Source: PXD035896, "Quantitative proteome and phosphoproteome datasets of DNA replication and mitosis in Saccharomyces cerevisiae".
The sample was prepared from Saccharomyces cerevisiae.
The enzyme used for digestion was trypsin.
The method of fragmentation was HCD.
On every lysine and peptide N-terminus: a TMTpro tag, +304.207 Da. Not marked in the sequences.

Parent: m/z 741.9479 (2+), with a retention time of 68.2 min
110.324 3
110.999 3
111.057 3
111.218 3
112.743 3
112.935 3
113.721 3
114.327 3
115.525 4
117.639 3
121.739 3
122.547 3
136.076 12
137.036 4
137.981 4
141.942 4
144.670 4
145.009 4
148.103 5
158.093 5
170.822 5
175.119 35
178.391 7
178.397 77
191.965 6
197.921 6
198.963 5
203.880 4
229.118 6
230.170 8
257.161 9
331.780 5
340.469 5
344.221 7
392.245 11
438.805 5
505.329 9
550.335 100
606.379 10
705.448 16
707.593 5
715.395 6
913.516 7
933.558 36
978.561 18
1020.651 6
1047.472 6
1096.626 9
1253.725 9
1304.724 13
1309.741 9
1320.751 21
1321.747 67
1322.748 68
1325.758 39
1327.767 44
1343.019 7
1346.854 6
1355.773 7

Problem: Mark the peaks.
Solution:
175.119,y1 +R
550.335,y4 +YLV
978.561,y8
392.245,b1 +S
505.329,b2 +L
606.379,b3 +T
705.448,b4 +V
933.558,b6 +LD
1096.626,b7 +Y
158.093,y1-NH3
257.161,y2-NH3
136.076,Imm-Y

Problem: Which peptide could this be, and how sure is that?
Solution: SLTVLDYLVR (confidence 99%)

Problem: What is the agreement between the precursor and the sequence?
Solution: We calculate m/z 741.9462, so the error is +2.3 ppm.

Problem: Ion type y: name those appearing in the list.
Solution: y1, y4 and y8.

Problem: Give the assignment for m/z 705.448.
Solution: m/z 705.448 = b4; the first 4 residues (SLTV), charge 1+.

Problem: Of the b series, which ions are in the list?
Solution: b1, b2, b3, b4, b6 and b7.